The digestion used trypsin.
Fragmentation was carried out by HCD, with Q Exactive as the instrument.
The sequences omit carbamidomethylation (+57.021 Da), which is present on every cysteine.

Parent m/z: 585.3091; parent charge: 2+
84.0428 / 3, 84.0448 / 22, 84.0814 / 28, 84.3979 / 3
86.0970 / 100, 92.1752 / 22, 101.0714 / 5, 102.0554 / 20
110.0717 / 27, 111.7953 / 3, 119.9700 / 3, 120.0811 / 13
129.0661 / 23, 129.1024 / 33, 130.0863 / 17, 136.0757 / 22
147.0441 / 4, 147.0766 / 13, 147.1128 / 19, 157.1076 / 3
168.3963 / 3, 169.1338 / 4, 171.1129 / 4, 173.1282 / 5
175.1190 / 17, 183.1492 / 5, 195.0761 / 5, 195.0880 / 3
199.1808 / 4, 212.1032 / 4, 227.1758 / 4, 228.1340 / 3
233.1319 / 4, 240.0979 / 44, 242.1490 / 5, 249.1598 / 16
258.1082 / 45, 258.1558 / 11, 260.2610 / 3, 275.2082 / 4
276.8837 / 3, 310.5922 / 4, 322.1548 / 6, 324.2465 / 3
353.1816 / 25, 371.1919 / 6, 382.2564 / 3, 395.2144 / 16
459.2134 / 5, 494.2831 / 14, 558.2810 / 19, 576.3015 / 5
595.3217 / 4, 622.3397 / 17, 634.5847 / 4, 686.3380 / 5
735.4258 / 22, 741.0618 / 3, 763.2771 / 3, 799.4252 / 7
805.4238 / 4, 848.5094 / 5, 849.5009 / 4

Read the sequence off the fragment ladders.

The neutral mass is 1168.604 Da for the 2+ precursor at m/z 585.3091.

Take water plus a proton (19.018) as the start and read the y series from the C-terminus:
y1 175.1190: +156.1012 = R
y2 322.1548: +147.0358 = M(+15.99)
y3 459.2134: +137.0586 = H
y4 558.2810: +99.0676 = V
y5 686.3380: +128.0570 = Q
y6 799.4252: +113.0872 = L/I
Interval from the last y ion to the full peptide (MH+): 370.19 = residues left unassigned

From a start of one proton (1.007), the b ions read from the N-terminal end:
b2 258.1082: +257.1009 = tentatively A + W, or C(+57.02) + P, or E + Q, order unknown
b3 371.1919: +113.0837 = L/I

The steps fix [257.1009]LLQVHM(+15.99)R, where a mass stands for residues that they leave open. L stands for leucine or isoleucine, which have the same mass.

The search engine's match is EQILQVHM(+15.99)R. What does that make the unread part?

- EQ: calculated 257.101, observed 257.1009
Total: 1168.602 Da calculated, 1168.604 Da from the precursor.

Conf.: very strong, 99%
Peak labels: 175.1190 y1 | 322.1548 y2 | 459.2134 y3 | 558.2810 y4 | 686.3380 y5 | 799.4252 y6 | 258.1082 b2 | 371.1919 b3 | 157.1076 y1-H2O | 258.1558 y2-CH4SO | 395.2144 y3-CH4SO | 494.2831 y4-CH4SO | 622.3397 y5-CH4SO | 735.4258 y6-CH4SO | 848.5094 y7-CH4SO | 240.0979 b2-H2O | 353.1816 b3-H2O | 102.0554 a1 | 576.3015 p-H2O++ | 199.1808 int. IL-CO | 227.1758 int. IL | 228.1340 int. QV | 242.1490 int. QI | 84.0448 imm E-H2O | 86.0970 imm L/I | 101.0714 imm Q | 110.0717 imm H